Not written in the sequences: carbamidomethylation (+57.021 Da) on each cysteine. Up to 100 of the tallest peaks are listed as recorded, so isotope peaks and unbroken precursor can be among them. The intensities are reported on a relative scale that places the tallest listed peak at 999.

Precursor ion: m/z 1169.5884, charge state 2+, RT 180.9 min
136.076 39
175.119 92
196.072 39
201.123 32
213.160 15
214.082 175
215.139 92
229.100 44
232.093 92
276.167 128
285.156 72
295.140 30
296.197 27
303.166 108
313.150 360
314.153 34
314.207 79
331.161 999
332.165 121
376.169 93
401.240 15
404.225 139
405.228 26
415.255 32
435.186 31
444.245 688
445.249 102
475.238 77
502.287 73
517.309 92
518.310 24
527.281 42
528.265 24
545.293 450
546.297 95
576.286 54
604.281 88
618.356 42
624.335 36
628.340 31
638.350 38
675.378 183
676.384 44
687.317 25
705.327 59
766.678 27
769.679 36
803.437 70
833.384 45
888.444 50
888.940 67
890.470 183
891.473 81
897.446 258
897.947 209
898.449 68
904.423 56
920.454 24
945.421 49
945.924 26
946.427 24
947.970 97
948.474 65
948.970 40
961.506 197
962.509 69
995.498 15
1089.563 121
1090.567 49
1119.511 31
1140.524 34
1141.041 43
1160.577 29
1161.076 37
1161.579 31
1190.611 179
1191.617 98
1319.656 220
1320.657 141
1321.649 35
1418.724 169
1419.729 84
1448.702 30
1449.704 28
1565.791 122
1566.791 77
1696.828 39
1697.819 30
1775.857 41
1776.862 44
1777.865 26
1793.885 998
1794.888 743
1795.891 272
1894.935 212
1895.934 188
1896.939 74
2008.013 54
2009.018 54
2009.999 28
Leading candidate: [+43.0058]-STVLTPMFVETQASQGTLQTR
ID confidence: very strong, 99%
Calculated monoisotopic mass: 2337.1635 Da
Order not shown by the fragments: S1-T2
Peaks accounted for: y1 (175.119), y2 (276.167), y3 (404.225), y4 (517.309), y5 (618.356), y6 (675.378), y7 (803.437), y8 (890.470), y9 (961.506), y10 (1089.563), y11 (1190.611), y12 (1319.656), y13 (1418.724), y14 (1565.791), y15 (1696.828), y16 (1793.885), y16 2+ (897.446), y17 (1894.935), y17 2+ (947.970), y18 (2008.013), b2 (232.093), b3 (331.161), b4 (444.245), b5 (545.293), b8 (920.454), b13 (1448.702), y16-H2O 2+ (888.444), y16-NH3 2+ (888.940), y18-H2O 2+ (995.498), b2-H2O (214.082), b3-H2O (313.150), b5-H2O (527.281), b6-H2O (624.335), a3 (303.166), precursor-H2O 2+ (1160.577), internal TV (201.123), internal VL (213.160), internal LT (215.139), internal PM (229.100), internal TVL-H2O (296.197), internal TVL (314.207), internal PMF (376.169), internal TVLT (415.255), internal PMFV (475.238), internal PMFVE (604.281), internal PMFVET (705.327), b3-H2O isotope (314.153), b3 isotope (332.165), y3 isotope (405.228), b4 isotope (445.249), y4 isotope (518.310), b5 isotope (546.297), y6 isotope (676.384), y8 isotope (891.473), y16 2+ isotope (897.947), y16 2+ 2nd isotope (898.449), y17 2+ isotope (948.474), y17 2+ 2nd isotope (948.970), y9 isotope (962.509), y10 isotope (1090.567), precursor-H2O 2+ isotope (1161.076), precursor-H2O 2+ 2nd isotope (1161.579), y11 isotope (1191.617), y12 isotope (1320.657), y12 2nd isotope (1321.649), y13 isotope (1419.729), b13 isotope (1449.704), y14 isotope (1566.791), y15 isotope (1697.819), y16 isotope (1794.888), y16 2nd isotope (1795.891), y17 isotope (1895.934), y17 2nd isotope (1896.939), y18 isotope (2009.018)

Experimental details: Sample organism: Homo sapiens. The sample: material: cells; strain: 143B.TK- and its rho0 derivative (mixed); method: SILAC labelling, Q Exactive; silac mix: rho0 cells versus parental 143B.TK- cells. enzyme=trypsin. Fragmentation method: HCD.